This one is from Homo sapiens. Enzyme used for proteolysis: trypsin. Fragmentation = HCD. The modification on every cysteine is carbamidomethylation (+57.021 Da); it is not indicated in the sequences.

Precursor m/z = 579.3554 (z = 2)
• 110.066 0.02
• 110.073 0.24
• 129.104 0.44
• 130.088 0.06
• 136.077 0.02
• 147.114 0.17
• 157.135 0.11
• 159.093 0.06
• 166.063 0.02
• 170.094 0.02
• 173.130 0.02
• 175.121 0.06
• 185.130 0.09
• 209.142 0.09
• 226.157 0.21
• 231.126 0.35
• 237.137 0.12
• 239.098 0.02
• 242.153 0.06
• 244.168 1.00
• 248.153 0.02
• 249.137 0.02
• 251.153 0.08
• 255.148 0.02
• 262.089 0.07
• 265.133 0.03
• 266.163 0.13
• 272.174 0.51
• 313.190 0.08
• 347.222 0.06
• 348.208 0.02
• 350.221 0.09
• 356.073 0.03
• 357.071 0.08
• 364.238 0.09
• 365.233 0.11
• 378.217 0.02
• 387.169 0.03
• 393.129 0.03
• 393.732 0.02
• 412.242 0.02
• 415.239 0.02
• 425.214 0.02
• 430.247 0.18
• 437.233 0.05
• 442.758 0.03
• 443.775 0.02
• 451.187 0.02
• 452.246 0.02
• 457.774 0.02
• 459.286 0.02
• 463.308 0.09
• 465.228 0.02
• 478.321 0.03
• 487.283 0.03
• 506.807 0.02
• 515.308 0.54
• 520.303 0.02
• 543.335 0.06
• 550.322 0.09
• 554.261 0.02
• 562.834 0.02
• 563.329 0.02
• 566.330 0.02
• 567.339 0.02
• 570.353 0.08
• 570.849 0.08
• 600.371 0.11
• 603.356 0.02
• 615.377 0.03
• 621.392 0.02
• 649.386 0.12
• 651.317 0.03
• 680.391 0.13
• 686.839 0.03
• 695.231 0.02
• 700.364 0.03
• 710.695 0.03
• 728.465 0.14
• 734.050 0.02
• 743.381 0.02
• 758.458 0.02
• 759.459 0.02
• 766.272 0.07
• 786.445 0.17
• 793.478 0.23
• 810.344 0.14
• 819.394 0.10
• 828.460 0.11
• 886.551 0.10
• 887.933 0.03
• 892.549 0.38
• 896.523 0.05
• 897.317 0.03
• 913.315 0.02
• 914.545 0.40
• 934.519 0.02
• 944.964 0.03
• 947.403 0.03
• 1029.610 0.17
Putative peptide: KHVLHLWPK
Match confidence: 0.99
Chemical formula: C57H88N16O10; Theoretical neutral mass: 1156.6869 Da; Mass error: +8.0 ppm; Matched intensity: 69%; Backbone bonds with an ion: 8 of 8; Protein: Disintegrin and metalloproteinase domain-containing protein 30 (ADAM30, Q9UKF2); Location: 72-80; Neutral mass: 1156.696 Da; Order not fixed by the main ion series: none
Explained peaks: 110.073 imm(H) | 129.104 y1-H2O | 130.088 y1-NH3 | 147.114 y1 | 159.093 imm(W) | 209.142 HV-CO internal | 226.157 y2-H2O | 237.137 HV internal | 244.168 y2 | 248.153 b2-H2O | 249.137 b2-NH3 | 251.153 LH internal | 266.163 b2 | 272.174 y4++ | 347.222 b3-H2O | 348.208 b3-NH3 | 350.221 HVL internal | 364.238 LHL internal | 365.233 b3 | 430.247 y3 | 437.233 HLW internal | 457.774 b7++ | 463.308 VLHL internal | 478.321 b4 | 487.283 HVLH internal | 515.308 y8++ | 543.335 y4 | 550.322 LHLW internal | 570.353 prec-H2O++ | 570.849 prec-NH3++ | 615.377 b5 | 680.391 y5 | 728.465 b6 | 793.478 y6 | 886.551 a7 | 892.549 y7 | 914.545 b7 | 1029.610 y8